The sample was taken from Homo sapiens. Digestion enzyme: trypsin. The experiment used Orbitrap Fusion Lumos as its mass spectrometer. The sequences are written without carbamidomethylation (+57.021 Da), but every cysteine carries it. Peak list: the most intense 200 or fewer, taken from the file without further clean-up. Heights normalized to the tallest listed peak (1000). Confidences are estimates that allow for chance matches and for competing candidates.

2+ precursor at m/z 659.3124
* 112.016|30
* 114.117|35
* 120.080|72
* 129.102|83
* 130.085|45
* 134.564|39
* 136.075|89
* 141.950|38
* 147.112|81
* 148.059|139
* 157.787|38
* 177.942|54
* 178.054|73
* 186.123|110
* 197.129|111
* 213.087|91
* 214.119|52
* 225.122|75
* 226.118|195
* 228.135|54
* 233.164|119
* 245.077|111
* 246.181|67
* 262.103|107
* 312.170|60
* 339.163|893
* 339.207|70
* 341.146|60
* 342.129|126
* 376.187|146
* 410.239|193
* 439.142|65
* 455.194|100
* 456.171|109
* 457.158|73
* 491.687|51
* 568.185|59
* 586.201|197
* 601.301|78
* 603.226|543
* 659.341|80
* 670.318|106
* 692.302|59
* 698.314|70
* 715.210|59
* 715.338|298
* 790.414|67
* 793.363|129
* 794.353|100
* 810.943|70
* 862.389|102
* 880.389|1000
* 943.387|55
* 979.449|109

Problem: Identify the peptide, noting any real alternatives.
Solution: [-17.0265]-QINVSTDDSEVK
Confidence: very high
Lower-ranked matches: none found

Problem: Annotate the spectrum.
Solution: 147.112 (y1) | 246.181 (y2) | 692.302 (y6) | 793.363 (y7) | 880.389 (y8) | 979.449 (y9) | 225.122 (b2) | 339.163 (b3) | 943.387 (b9) | 129.102 (y1-H2O) | 130.085 (y1-NH3) | 862.389 (y8-H2O) | 197.129 (a2)

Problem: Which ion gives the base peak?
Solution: That's y8 at m/z 880.389, in other words the last 8 residues (STDDSEVK), charge 1+.

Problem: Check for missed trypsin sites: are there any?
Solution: Missed sites: 0.

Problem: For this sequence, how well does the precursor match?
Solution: With a calculated m/z of 659.3121, the error comes to +0.5 ppm.

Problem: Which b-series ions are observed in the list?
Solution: b2, b3 and b9.